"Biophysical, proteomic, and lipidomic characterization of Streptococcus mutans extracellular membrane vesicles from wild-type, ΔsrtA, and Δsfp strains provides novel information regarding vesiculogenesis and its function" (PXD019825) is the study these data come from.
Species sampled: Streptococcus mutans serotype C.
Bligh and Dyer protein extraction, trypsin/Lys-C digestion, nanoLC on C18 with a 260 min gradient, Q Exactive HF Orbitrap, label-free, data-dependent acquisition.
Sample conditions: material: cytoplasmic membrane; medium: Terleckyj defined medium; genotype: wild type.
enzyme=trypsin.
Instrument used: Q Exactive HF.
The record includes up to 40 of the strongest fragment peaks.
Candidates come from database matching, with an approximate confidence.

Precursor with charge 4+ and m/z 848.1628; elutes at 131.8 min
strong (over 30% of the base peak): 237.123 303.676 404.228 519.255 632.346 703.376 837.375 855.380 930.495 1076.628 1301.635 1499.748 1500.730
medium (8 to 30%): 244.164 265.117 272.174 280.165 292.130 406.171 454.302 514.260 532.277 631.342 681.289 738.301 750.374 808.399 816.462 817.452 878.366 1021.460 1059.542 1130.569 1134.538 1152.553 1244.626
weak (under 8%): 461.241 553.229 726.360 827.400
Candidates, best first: {"TYTEGFGVPSLYAVYQNPTGNAENIALDWAK": "90%"}
Modifications: none | Monoisotopic mass: 3388.6252 Da | Precursor error: -0.9 ppm | Explained intensity: 77% | Cleavages seen: 14 of 30 | Neutral mass: 3388.622 Da | Residues the ladder does not order: T1-Y2, T3-V8, P9-L11, Y12-N17, P18-T19, W29-K31
Fragment assignments: 237.123: a2, 265.117: b2, 292.130: int(YQ), 404.228: y3, 406.171: int(YQN), 461.241: int(PSLY), 519.255: y4, 532.277: int(PSLYA), 631.342: int(PSLYAV), 632.346: y5, 681.289: b6-H2O, 703.376: y6, 738.301: b7-H2O, 750.374: y14²⁺, 816.462: y7, 837.375: b8-H2O, 855.380: b8, 930.495: y8, 1021.460: b10-H2O, 1059.542: y9, 1130.569: y10, 1134.538: b11-H2O, 1152.553: b11, 1244.626: y11, 1301.635: y12, 1499.748: y14